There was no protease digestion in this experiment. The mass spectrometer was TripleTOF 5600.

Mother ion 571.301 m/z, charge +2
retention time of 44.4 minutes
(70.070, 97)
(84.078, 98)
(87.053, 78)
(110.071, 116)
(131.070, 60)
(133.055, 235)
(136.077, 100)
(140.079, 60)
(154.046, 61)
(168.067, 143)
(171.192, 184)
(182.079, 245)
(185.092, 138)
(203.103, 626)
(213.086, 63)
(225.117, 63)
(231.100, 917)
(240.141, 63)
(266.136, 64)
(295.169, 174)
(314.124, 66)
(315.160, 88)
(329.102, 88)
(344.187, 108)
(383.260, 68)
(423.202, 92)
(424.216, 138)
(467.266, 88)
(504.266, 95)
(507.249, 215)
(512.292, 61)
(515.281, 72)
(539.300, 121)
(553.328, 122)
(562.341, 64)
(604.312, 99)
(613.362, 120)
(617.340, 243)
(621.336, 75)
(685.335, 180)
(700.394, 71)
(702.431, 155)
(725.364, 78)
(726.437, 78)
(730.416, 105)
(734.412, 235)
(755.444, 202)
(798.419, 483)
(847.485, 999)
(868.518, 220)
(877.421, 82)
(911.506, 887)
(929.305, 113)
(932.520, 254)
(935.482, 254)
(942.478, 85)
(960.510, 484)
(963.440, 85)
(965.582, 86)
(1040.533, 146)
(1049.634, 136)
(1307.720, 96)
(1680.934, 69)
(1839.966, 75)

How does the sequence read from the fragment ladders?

Taking the precursor at m/z 571.301 with its charge of 2+, we get a neutral mass of 1140.587 Da.

y ions in order from the C-terminus, measured from water plus a proton (19.018):
y1 182.079: +163.061 = Y
y2 295.169: +113.090 = L/I
y 685.335: +390.166 = residues not identified by this step
y 798.419: +113.084 = L/I
y 911.506: +113.087 = L/I
y 1040.533: +129.027 = E
Difference between MH+ and the last y ion: 101.06 = T

b ladder, read from the N-terminal end, beginning with a proton (1.007):
b2 231.100: +230.093 = a gap that could be E + T, or M + V
b3 344.187: +113.087 = L/I
b5 613.362: +269.175 = a gap that could be L/I + R
b6 700.394: +87.032 = S
b8 960.510: +260.116 = a gap that could be L/I + M(+15.99), or P + Y
Spacing between the final b ion and MH+ minus water: 163.07 = Y

Joining the ladders at b 613.362 and y 685.335: 156.09 = R
Joining the ladders at b 700.394 and y 295.169: 147.04 = M(+15.99)

Assigned peptide TEILRSM(ox)LY, theoretical mass 1140.585 Da. The mass differences alone cannot distinguish L from I.

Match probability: 99%
Fragment annotation:
136.077	Imm-Y
182.079	y(1)
203.103	a(2)
213.086	b(2)-H2O
231.100	b(2)
295.169	y(2)
344.187	b(3)
424.216	b(7)(2+)
504.266	LRSM(ox) internal
539.300	precursor-CH4SO(2+)
613.362	b(5)
621.336	y(5)-CH4SO
685.335	y(5)
700.394	b(6)
734.412	y(6)-CH4SO
798.419	y(6)
911.506	y(7)
932.520	a(8)
942.478	b(8)-H2O
960.510	b(8)
1040.533	y(8)